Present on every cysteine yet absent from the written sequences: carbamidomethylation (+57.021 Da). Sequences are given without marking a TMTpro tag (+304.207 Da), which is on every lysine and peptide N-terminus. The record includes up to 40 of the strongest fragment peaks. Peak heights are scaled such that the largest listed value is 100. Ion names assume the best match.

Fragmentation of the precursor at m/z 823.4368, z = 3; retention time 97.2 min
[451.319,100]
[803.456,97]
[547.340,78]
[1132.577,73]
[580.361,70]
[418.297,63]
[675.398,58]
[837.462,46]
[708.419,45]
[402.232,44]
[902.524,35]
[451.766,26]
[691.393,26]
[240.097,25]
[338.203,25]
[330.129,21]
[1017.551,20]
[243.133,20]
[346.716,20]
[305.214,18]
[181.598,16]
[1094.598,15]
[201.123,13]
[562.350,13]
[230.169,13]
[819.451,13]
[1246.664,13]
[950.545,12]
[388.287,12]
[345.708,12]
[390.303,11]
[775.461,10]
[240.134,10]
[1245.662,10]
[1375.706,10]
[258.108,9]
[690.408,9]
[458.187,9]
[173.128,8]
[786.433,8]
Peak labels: 173.13 = SL-CO internal, 201.12 = SL internal, 240.10 = EQ-H2O internal, 243.13 = LE internal, 258.11 = EQ internal, 305.21 = whole tag, 330.13 = VDD internal, 345.71 = y3-H2O²⁺, 390.30 = a1, 418.30 = b1, 451.32 = y1, 458.19 = QVDD internal, 547.34 = b2, 562.35 = y2-H2O, 580.36 = y2, 675.40 = b3, 690.41 = y3-H2O, 691.39 = y3-NH3, 708.42 = y3, 775.46 = a4, 786.43 = b4-NH3, 803.46 = b4, 819.45 = y4-H2O, 837.46 = y4, 902.52 = b5, 950.55 = y5, 1017.55 = b6, 1094.60 = y7, 1132.58 = b7, 1245.66 = b8, 1246.66 = b8+i
Putative peptide: LEQQVDDLEGSLEQEK
Match probability: 0.99
Modified residues: only the fixed ones; Calculated monoisotopic mass: 2467.2939 Da; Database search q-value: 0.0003; Precursor neutral mass: 2467.289 Da; Stretches of unproven order: G10-S11

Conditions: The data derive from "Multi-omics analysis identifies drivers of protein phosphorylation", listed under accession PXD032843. Sampled organism(s): Mus musculus. Sample conditions: strain: Collaborative Cross strains (mixed in multiplex); material: heart; treatment: fasted 6 hours; extract: Fe-NTA phosphopeptide enrichment; multiplexed samples: male and female mice of 58 Collaborative Cross strains plus pooled reference. Enzyme: trypsin. Spectra were acquired by HCD fragmentation.